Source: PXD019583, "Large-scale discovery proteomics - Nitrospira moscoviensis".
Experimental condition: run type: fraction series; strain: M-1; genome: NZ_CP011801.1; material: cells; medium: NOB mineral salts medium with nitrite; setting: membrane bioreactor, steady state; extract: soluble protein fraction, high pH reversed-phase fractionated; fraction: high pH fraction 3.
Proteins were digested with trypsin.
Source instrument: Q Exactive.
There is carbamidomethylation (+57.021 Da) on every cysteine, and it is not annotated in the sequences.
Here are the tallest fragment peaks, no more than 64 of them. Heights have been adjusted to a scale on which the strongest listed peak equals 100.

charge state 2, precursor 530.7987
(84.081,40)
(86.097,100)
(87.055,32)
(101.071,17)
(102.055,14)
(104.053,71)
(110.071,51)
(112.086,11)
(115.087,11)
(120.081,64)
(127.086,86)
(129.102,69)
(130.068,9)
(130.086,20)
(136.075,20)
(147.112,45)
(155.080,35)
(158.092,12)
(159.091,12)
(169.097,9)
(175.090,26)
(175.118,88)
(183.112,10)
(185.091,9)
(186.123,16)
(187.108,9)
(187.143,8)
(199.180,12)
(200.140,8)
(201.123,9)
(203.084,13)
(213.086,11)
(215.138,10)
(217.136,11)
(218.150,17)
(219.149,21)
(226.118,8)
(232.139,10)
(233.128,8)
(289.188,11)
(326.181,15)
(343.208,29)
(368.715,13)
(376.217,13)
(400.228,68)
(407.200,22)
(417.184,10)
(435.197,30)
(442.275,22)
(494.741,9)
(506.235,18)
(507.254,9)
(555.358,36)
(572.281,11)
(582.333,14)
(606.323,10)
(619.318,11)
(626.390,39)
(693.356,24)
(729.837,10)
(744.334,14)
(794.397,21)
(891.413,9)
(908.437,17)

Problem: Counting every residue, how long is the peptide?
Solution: It has 10 residues.

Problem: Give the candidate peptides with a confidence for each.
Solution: [Gln->pyro-Glu]-QVSHAIVPAR - 99%

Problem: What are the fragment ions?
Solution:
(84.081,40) unassigned
(86.097,100) immonium L/I
(87.055,32) unassigned
(101.071,17) immonium Q
(102.055,14) unassigned
(104.053,71) unassigned
(110.071,51) immonium H
(112.086,11) immonium R-NH3
(115.087,11) unassigned
(120.081,64) unassigned
(127.086,86) unassigned
(129.102,69) unassigned
(130.068,9) unassigned
(130.086,20) unassigned
(136.075,20) unassigned
(147.112,45) unassigned
(155.080,35) unassigned
(158.092,12) y1-NH3
(159.091,12) unassigned
(169.097,9) unassigned
(175.090,26) unassigned
(175.118,88) y1
(183.112,10) a2
(185.091,9) unassigned
(186.123,16) unassigned
(187.108,9) unassigned
(187.143,8) unassigned
(199.180,12) unassigned
(200.140,8) unassigned
(201.123,9) unassigned
(203.084,13) unassigned
(213.086,11) unassigned
(215.138,10) unassigned
(217.136,11) unassigned
(218.150,17) unassigned
(219.149,21) unassigned
(226.118,8) unassigned
(232.139,10) unassigned
(233.128,8) unassigned
(289.188,11) unassigned
(326.181,15) y3-NH3
(343.208,29) y3
(368.715,13) unassigned
(376.217,13) unassigned
(400.228,68) unassigned
(407.200,22) a4
(417.184,10) b4-H2O
(435.197,30) b4
(442.275,22) y4
(494.741,9) unassigned
(506.235,18) b5
(507.254,9) unassigned
(555.358,36) y5
(572.281,11) unassigned
(582.333,14) unassigned
(606.323,10) unassigned
(619.318,11) b6
(626.390,39) y6
(693.356,24) unassigned
(729.837,10) unassigned
(744.334,14) unassigned
(794.397,21) unassigned
(891.413,9) unassigned
(908.437,17) unassigned

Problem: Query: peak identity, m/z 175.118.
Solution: m/z 175.118 is due to y1, that is, the last residue (R), charge 1+.

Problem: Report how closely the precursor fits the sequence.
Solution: The calculated m/z is 530.7985, so the error is +0.3 ppm.

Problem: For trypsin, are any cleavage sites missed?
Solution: None.